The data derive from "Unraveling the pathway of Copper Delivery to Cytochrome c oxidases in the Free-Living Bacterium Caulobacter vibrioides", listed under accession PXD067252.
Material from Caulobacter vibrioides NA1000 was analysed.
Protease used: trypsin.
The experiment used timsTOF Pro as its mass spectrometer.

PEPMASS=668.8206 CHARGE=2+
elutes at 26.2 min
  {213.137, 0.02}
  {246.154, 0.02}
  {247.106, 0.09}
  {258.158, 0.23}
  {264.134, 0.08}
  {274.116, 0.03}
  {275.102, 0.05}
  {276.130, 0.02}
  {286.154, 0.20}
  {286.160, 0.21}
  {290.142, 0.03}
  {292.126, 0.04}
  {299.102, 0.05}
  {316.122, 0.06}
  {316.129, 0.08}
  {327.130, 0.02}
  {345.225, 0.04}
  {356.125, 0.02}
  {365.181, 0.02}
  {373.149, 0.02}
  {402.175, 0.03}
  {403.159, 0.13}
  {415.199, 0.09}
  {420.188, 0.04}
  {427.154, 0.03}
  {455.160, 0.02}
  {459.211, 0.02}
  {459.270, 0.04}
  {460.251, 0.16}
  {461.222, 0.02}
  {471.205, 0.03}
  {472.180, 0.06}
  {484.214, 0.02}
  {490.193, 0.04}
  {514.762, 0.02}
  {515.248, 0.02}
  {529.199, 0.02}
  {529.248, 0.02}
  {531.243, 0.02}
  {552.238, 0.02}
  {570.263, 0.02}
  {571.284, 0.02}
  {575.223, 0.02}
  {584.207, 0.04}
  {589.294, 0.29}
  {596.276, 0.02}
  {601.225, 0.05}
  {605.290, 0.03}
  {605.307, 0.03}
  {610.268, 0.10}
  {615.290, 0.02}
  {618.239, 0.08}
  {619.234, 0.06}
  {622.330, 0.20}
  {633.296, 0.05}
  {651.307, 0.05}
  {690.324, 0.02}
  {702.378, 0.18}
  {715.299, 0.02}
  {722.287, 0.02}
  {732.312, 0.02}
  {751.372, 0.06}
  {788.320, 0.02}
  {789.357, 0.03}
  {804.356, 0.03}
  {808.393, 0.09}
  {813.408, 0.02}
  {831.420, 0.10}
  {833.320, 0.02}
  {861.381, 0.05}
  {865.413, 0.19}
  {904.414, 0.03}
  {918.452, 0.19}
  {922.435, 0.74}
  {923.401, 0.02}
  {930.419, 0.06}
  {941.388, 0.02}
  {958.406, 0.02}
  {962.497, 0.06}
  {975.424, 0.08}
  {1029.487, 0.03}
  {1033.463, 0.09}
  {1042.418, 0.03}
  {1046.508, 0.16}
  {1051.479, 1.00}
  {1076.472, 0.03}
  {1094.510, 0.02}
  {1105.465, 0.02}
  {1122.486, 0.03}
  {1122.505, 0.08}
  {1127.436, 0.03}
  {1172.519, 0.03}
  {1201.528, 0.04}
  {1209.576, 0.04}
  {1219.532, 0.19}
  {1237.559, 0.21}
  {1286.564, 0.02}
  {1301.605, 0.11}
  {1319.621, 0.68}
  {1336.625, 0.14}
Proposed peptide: VWEGGGEYNVAR (99%)
Mods: none
Theoretical neutral mass: 1335.6208 Da
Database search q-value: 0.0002
From protein: 2-dehydro-3-deoxygluconokinase (CCNA_01563, A0A0H3C7R2)
Protein positions: 43-54
Peak identities: 246.154: y2, 345.225: y3, 459.270: y4, 622.330: y5, 751.372: y6, 808.393: y7, 865.413: y8, 922.435: y9, 1051.479: y10, 1237.559: y11, 286.154: b2, 415.199: b3, 529.248: b5, 715.299: b7, 605.307: y5-17, 904.414: y9-18, 1033.463: y10-18, 1219.532: y11-18, 610.268: y11-18^2+, 258.158: a2, 1336.625: p, 316.129: internal WE, 373.149: internal WEG